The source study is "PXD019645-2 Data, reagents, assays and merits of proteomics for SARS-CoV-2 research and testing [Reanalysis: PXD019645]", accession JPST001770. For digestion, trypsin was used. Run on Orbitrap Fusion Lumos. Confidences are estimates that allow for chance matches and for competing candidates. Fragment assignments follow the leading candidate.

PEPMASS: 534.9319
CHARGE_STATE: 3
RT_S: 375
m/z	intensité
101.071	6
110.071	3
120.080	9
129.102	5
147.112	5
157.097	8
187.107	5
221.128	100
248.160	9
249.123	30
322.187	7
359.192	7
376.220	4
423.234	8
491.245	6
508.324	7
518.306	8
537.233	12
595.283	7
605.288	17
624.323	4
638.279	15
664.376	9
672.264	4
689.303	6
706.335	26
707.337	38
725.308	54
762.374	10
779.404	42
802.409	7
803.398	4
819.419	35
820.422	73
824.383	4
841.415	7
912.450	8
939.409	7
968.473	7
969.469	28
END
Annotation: 147.112: y1, 248.160: y2, 537.233: y4, 638.279: y5, 725.308: y6, 824.383: y7, 939.409: y8, 322.187: b3, 423.234: b4, 664.376: b6, 779.404: b7, 129.102: y1-18, 359.192: y3-18, 518.306: b5-18, 762.374: b7-17, 101.071: Imm-Q, 110.071: Imm-H
Top hit: AIHTLQDVSTC[Carbamidomethyl]ETK
Posterior probability: 99%
Molecular formula: C66H111N19O25S
Precursor mass error: +1.2 ppm
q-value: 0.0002
Precursor neutral mass: 1601.774 Da